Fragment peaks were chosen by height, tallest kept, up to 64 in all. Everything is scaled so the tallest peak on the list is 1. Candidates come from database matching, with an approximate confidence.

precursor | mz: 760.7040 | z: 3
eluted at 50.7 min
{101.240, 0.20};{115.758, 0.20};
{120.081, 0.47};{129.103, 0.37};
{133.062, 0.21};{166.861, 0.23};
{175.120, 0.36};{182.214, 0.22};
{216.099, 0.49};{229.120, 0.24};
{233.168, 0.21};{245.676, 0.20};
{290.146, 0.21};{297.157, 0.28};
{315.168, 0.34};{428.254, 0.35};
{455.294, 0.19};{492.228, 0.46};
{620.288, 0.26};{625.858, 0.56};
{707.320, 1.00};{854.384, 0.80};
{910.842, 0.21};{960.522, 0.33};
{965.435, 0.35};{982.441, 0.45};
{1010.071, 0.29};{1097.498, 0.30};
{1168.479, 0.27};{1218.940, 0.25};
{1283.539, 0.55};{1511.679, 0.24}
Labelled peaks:
  175.120 y1 +R
  290.146 y2 +D
  492.228 y4 +AM
  620.288 y5 +Q
  707.320 y6 +S
  854.384 y7 +F
  982.441 y8 +Q
  1283.539 y11 +DAD
  1511.679 y13 +EV
  216.099 b2 +NT
  315.168 b3 +V
  428.254 b4 +L
  965.435 y8-NH3
  297.157 b3-H2O
  229.120 int(EV)
  120.081 imm(F)
Candidate: NTVLLEVEVDADQFSQAMDR
Certainty: very strong, 99%
Calculated monoisotopic mass: 2279.0740 Da; Share of listed intensity explained: 62%; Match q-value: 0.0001; Protein match: Trigger factor (tig, A0A1M6IYP4); Residues the ladder does not order: N1-T2, L5-V7, E8-V9, D10-D12, A17-M18

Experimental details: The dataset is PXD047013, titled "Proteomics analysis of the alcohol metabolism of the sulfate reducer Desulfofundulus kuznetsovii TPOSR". Sample origin: Desulfofundulus sp. TPOSR. Conditions of this sample: strain: TPOSR (DSM 110707); genome: GCF_011393055.1; material: cells; treatment: lactate (20 mM) as electron donor; time: mid-exponential phase. Digest: trypsin. Spectra were recorded on Orbitrap Exploris 480 using HCD fragmentation.